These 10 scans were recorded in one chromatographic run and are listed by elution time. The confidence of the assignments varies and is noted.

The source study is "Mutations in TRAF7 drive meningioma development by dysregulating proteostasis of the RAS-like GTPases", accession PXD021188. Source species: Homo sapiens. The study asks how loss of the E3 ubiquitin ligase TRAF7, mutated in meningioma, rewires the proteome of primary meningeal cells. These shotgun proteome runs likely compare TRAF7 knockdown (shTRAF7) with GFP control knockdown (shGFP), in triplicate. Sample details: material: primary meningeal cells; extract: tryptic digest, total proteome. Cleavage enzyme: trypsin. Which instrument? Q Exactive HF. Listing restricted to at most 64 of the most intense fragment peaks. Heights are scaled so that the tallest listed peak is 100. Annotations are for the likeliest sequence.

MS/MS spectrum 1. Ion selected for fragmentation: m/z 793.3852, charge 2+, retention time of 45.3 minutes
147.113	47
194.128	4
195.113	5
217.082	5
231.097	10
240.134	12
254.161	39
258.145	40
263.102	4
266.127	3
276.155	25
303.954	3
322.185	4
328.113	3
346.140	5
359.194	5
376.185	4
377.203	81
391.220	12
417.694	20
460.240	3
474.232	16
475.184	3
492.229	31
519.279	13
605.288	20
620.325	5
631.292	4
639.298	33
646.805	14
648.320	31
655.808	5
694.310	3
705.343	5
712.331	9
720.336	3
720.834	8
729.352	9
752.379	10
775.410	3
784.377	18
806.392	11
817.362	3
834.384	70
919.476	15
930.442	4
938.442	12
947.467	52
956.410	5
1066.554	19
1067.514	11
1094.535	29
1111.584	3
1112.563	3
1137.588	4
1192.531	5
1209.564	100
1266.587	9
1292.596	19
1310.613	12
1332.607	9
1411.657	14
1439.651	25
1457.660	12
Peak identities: no assignments
ID: not identified

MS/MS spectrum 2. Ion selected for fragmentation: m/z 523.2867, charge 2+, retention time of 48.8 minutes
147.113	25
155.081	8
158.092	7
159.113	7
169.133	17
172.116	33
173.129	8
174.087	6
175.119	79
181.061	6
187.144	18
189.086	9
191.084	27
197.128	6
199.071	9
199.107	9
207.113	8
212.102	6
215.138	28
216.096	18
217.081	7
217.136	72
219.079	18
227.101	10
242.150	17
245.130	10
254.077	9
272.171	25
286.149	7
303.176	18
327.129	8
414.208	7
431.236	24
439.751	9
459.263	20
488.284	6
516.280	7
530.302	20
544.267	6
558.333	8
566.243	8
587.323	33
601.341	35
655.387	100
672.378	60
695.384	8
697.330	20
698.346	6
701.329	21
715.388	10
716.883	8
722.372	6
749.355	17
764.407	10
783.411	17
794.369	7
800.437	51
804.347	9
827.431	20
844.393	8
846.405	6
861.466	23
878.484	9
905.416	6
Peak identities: no assignments
ID: not identified

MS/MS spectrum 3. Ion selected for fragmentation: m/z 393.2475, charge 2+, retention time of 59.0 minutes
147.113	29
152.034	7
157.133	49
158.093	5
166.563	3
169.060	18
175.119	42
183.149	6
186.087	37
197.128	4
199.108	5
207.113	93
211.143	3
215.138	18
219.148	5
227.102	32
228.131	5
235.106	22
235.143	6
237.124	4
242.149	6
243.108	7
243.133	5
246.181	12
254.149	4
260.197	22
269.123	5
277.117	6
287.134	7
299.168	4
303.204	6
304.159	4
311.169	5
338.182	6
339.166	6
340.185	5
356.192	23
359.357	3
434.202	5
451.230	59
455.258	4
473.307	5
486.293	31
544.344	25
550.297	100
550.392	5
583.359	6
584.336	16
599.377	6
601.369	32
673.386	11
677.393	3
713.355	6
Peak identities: no assignments
ID: no peptide assigned

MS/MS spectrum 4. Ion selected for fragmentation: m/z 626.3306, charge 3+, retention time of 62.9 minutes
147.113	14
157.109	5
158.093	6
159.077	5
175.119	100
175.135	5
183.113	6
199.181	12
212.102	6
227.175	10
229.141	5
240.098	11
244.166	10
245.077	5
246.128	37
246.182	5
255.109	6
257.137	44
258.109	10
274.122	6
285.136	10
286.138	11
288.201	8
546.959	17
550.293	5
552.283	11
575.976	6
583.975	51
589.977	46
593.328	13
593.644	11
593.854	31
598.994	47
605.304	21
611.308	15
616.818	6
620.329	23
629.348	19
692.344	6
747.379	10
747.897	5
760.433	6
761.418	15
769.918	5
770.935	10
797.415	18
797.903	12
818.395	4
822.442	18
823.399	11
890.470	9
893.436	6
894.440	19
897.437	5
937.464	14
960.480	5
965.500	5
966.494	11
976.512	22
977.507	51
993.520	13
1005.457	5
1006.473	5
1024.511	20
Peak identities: no assignments
ID: no confident match

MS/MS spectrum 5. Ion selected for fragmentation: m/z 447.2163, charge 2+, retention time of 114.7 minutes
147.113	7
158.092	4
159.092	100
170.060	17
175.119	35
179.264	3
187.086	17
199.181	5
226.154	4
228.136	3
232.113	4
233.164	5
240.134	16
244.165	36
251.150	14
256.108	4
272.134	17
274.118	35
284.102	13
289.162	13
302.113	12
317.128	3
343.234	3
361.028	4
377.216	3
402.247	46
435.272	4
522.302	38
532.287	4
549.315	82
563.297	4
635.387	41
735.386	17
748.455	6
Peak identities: no assignments
ID: no confident match

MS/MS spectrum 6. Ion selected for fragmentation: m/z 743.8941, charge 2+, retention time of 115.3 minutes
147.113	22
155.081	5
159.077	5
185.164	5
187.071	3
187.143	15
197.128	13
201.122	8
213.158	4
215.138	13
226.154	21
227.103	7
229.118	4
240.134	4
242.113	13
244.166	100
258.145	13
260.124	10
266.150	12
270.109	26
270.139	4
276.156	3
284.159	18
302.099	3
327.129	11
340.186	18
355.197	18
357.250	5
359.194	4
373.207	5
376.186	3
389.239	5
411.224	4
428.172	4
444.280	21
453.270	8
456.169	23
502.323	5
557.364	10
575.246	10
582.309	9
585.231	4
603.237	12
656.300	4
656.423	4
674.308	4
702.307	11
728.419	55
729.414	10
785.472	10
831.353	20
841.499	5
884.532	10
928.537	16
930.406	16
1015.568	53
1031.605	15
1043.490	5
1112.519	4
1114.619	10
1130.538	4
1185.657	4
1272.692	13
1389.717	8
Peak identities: no assignments
ID: no reliable match

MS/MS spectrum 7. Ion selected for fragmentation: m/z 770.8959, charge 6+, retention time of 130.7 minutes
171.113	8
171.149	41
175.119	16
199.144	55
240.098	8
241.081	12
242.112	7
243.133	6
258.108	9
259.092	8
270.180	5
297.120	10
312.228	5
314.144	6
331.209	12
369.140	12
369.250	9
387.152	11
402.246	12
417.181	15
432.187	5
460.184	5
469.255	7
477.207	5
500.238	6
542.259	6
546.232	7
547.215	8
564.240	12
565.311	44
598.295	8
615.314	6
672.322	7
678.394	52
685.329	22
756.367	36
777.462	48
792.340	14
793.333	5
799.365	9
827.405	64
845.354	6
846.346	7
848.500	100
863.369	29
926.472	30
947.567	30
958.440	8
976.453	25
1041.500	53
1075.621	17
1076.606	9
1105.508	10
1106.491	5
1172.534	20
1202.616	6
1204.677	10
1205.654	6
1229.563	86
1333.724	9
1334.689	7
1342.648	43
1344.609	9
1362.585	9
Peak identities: no assignments
ID: no peptide assigned

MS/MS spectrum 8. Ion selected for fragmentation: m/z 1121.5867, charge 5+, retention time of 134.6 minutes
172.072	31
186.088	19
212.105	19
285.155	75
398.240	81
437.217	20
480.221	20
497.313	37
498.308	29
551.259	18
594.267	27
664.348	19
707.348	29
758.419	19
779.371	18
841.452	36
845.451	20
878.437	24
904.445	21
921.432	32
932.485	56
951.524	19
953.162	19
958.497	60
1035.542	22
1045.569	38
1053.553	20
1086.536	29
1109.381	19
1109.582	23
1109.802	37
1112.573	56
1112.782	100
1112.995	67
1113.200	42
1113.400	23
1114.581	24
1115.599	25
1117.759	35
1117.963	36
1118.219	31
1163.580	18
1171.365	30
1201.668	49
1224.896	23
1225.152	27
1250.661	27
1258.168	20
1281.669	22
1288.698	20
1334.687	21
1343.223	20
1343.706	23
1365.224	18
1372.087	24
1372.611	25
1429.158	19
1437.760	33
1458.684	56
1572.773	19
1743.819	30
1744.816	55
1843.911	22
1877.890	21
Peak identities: no assignments
ID: no peptide assigned

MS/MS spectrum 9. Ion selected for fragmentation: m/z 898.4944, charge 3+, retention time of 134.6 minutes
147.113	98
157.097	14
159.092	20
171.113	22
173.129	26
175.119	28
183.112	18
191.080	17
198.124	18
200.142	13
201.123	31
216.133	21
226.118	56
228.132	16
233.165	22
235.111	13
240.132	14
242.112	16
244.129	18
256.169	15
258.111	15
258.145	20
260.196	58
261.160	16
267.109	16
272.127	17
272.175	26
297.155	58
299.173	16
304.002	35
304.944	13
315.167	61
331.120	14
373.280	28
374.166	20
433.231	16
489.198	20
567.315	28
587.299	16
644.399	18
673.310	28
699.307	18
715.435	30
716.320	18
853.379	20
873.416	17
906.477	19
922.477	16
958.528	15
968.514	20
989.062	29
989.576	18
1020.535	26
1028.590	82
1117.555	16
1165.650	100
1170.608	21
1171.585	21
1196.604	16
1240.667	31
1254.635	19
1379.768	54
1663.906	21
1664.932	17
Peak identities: no assignments
ID: unassigned

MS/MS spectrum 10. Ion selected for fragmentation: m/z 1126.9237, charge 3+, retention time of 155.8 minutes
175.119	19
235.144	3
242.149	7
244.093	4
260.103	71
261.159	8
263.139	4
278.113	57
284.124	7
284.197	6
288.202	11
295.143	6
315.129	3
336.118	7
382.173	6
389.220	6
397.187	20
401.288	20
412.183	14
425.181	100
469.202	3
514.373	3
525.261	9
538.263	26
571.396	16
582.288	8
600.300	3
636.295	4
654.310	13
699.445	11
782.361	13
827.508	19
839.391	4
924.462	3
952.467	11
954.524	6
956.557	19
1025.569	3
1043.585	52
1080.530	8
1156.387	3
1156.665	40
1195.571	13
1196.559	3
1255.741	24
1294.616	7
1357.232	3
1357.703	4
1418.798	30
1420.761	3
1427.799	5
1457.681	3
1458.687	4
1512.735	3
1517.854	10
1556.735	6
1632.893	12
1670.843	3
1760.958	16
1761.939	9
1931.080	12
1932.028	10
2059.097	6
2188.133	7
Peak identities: no assignments
ID: no confident match